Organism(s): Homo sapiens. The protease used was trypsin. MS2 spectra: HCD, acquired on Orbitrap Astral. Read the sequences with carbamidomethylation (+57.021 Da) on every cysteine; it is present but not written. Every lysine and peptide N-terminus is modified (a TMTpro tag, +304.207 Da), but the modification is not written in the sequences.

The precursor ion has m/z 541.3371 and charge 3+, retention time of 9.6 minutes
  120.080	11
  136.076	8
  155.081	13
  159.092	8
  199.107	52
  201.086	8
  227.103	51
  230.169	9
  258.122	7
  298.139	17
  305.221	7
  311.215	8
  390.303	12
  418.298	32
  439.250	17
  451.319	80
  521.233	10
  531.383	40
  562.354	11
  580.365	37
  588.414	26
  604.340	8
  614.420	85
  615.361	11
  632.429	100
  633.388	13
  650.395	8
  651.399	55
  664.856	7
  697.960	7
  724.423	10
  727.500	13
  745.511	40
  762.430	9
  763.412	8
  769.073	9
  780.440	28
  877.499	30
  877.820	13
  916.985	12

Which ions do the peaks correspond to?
{"y1 +K": 451.319, "y2 +E": 580.365, "y3 +A": 651.399, "y4 +E": 780.440, "y5 +P": 877.499, "y5(2+)": 439.250, "b1 +L": 418.298, "b2 +L": 531.383, "b3 +T": 632.429, "b4 +I": 745.511, "y2-18": 562.354, "y3-18": 633.388, "y4-18": 762.430, "y4-17": 763.412, "b3-18": 614.420, "b4-18": 727.500, "a1": 390.303, "internal PE-28": 199.107, "internal EA": 201.086, "internal PE": 227.103, "internal PEA": 298.139}

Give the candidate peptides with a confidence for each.
LLTIPEAEK (firm, 99%)

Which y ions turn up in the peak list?
y1, y2, y3, y4 and y5.

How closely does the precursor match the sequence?
theoretical_mz=541.3389; error=-3.3 ppm.

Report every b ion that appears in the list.
b1, b2, b3 and b4.